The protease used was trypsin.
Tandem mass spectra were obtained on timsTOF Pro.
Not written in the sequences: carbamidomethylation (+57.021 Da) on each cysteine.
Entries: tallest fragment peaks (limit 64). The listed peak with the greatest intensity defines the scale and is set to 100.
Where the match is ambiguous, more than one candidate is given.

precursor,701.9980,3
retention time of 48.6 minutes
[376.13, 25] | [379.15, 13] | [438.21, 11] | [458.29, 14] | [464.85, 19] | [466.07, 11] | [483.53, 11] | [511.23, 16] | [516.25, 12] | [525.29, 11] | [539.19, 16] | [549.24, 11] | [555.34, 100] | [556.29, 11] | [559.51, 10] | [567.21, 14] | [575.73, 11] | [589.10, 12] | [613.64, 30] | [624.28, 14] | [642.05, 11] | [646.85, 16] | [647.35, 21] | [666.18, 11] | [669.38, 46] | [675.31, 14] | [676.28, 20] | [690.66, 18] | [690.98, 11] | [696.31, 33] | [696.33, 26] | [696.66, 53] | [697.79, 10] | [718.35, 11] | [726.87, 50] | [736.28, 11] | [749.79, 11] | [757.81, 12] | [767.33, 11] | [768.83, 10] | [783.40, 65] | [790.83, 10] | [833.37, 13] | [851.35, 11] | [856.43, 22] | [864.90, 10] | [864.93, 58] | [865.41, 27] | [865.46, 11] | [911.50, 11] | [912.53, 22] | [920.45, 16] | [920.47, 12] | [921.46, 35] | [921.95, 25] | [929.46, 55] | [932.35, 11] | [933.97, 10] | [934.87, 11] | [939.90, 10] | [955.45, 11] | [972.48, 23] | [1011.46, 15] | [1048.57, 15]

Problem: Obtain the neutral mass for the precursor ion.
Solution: 2102.972 Da, found by subtracting 1.00728 from the m/z and multiplying the difference by 3.

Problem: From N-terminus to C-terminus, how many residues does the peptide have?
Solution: 17 residues in total.

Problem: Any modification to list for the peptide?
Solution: No, nothing to report.

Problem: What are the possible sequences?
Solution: CSQYLCIMHEINPPITK
Match probability: 0.99
Runners-up: n/a

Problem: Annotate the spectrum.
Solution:
b3	376.13
y4	458.29
b4	539.19
y5	555.34
y11(2+)	646.85
y6	669.38
precursor-NH3(3+)	696.33
y12-NH3(2+)	718.35
y12(2+)	726.87
y13(2+)	783.40
y14-NH3(2+)	856.43
y14(2+)	864.93
y8	911.50
y15-NH3(2+)	920.47
y16(2+)	972.48
y9	1048.57

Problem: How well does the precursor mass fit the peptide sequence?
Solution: The theoretical m/z is 702.0057, which gives an error of -10.9 ppm.